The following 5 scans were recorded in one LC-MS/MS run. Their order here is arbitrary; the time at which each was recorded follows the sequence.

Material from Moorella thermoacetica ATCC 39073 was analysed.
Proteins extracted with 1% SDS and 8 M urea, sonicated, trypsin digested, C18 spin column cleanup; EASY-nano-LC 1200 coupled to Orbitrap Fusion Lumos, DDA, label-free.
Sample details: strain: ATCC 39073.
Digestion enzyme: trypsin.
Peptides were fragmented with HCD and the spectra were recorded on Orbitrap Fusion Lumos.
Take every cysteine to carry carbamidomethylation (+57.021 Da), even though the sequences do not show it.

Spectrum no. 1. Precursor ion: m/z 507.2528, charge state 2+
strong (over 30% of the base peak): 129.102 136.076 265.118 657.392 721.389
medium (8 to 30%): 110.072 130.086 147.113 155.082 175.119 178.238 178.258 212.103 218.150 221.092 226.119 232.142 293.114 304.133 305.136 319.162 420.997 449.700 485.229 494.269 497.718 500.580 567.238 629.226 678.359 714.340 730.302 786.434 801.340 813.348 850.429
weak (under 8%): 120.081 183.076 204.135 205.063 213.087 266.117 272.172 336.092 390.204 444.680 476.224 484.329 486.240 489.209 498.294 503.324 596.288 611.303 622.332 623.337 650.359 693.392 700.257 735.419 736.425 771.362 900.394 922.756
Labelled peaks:
136.076 → Imm-Y
265.118 → a2
129.102 → y1-H2O
721.389 → y7
657.392 → y7-CH4SO
147.113 → y1
293.114 → b2
850.429 → y8
130.086 → y1-NH3
786.434 → y8-CH4SO
218.150 → y2
650.359 → y6
503.324 → y5
Leading candidate: YEAM[Oxidation]TALAK
Assignment confidence: near certain
Runners-up: none in contention
RT: 19.8 min

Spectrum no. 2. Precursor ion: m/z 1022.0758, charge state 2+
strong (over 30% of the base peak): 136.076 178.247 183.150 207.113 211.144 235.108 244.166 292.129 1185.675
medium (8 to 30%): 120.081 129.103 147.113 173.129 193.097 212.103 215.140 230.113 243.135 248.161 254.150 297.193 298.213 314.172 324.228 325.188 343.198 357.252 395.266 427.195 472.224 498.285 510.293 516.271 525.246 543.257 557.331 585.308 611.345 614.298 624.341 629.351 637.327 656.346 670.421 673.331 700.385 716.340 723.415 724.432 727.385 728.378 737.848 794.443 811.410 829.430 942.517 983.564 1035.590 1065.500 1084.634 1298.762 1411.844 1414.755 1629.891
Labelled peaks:
244.166 → y2
1185.675 → y11
1298.762 → y12
557.331 → y5
614.298 → b7-H2O
942.517 → y18-NH3²⁺
325.188 → b4-H2O
1411.844 → y13
1084.634 → y10
230.113 → b3
357.252 → y3
147.113 → y1
129.103 → y1-H2O
212.103 → b3-H2O
670.421 → y6
343.198 → b4
314.172 → int. EAI
727.385 → b8-H2O
298.213 → int. AII
Leading candidate: AASIASMLLTTEAIIAEIPK
Assignment confidence: near certain
Runners-up: none in contention
RT: 108.2 min

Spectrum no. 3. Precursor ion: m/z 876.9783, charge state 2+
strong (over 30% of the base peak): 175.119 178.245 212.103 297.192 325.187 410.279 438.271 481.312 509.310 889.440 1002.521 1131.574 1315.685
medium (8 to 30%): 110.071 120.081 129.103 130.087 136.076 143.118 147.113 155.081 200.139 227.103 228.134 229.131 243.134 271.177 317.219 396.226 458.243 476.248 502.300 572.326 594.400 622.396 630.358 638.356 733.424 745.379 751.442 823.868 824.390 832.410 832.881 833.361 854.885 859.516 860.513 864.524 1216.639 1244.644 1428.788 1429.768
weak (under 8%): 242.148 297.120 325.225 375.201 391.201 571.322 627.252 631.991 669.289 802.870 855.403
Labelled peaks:
325.187 → b4
297.192 → a4
212.103 → b3
509.310 → b6
889.440 → y9
1002.521 → y10
1315.685 → y13
438.271 → b5
1131.574 → y11
481.312 → a6
410.279 → a5
630.358 → y6
1244.644 → y12
228.134 → int. GGL
751.442 → b8
155.081 → b2
594.400 → a7
622.396 → b7
147.113 → y1
502.300 → y5
317.219 → y3
129.103 → y1-H2O
1428.788 → y14
832.410 → y8
864.524 → b9
243.134 → int. LE
733.424 → b8-H2O
745.379 → y7
130.087 → y1-NH3
Leading candidate: PGGLLALEIGSDQGQAVK
Assignment confidence: near certain
Runners-up: none in contention
RT: 79.8 min

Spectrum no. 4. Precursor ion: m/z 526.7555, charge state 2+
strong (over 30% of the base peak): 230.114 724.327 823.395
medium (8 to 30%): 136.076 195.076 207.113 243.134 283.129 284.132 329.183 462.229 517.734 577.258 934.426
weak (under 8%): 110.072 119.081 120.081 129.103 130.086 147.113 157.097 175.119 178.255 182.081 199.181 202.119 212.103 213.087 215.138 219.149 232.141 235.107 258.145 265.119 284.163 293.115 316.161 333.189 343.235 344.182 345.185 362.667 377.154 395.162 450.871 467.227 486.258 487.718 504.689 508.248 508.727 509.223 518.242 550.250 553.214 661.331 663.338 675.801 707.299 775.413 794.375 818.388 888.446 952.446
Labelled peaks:
823.395 → y7
724.327 → y6
230.114 → b2
462.229 → y4
577.258 → y5
934.426 → y8-NH3
329.183 → b3
175.119 → y1
333.189 → y3
467.227 → y8-H2O²⁺
232.141 → y2
212.103 → b2-H2O
120.081 → Imm-F
202.119 → a2
707.299 → y6-NH3
316.161 → y3-NH3
518.242 → p-NH3²⁺
362.667 → y6²⁺
213.087 → b2-NH3
Leading candidate: TQVFDETGR
Assignment confidence: near certain
Runners-up: none in contention
RT: 26.1 min

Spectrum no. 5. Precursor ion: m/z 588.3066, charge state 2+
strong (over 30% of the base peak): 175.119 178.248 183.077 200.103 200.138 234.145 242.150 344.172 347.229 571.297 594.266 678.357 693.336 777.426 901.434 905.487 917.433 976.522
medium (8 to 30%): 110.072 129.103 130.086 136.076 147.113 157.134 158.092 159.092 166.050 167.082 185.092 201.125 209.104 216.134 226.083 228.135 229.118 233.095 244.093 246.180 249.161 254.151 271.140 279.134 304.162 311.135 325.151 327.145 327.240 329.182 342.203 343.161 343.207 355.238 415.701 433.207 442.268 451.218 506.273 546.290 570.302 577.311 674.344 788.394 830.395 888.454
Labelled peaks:
678.357 → y6
200.103 → b2
976.522 → y9
777.426 → y7
183.077 → b2-NH3
905.487 → y8
271.140 → b3
279.134 → y2
577.311 → y5
329.182 → int. QVT
136.076 → Imm-Y
506.273 → y4
888.454 → y8-NH3
Leading candidate: AQAQVTAARPY
Assignment confidence: very likely
Runners-up: none in contention
RT: 23.4 min